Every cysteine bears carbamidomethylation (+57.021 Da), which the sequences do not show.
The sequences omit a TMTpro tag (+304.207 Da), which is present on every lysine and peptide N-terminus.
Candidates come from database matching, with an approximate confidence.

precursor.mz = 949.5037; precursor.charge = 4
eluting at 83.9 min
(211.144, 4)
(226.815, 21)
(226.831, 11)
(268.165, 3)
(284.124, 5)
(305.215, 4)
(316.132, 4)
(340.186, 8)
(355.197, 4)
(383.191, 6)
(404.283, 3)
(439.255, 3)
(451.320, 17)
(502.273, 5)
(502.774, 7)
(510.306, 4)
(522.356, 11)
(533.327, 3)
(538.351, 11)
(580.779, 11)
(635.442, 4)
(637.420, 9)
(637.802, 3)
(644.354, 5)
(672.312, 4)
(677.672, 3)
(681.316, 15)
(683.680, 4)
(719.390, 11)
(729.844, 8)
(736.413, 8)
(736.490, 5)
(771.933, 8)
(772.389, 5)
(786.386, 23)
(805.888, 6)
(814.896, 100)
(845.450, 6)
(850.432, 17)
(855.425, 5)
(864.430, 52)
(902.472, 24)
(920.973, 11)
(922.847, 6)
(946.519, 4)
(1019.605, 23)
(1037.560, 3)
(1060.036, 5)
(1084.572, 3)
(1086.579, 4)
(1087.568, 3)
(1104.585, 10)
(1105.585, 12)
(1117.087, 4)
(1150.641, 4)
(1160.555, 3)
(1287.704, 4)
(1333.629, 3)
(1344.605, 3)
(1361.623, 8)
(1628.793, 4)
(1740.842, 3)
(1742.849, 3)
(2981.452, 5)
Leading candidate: TFAQDVALHIAAM(ox)NPM(ox)AISSEQIPADVVSK (90%)
Backbone bonds with an ion: 13 of 29 | Organism: Bdellovibrio bacteriovorus | Observed mass: 3793.986 Da
Peaks accounted for:
ion	m/z
PAD internal	284.124
whole tag	305.215
PM(ox)A internal	316.132
PADV internal	383.191
y1	451.320
y7(2+)	510.306
y2	538.351
y3	637.420
b9(2+)	644.354
b11(2+)	736.413
y4	736.490
b12(2+)	771.933
b13(2+)	845.450
b5-17	850.432
b14(2+)	902.472
y7	1019.605
b7	1037.560
b17(2+)	1060.036
b8	1150.641
b9	1287.704

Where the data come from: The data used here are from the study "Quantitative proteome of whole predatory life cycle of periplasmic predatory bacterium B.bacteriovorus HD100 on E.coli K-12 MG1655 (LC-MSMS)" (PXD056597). Sample source (organism): Bdellovibrio bacteriovorus HD100. Recorded for this sample: strain: HD100 and K-12 MG1655; material: cell pellet; genotype: wild type; medium: Ca/HEPES buffer. The peptides come from proteins digested with trypsin. MS used: Orbitrap Fusion Lumos.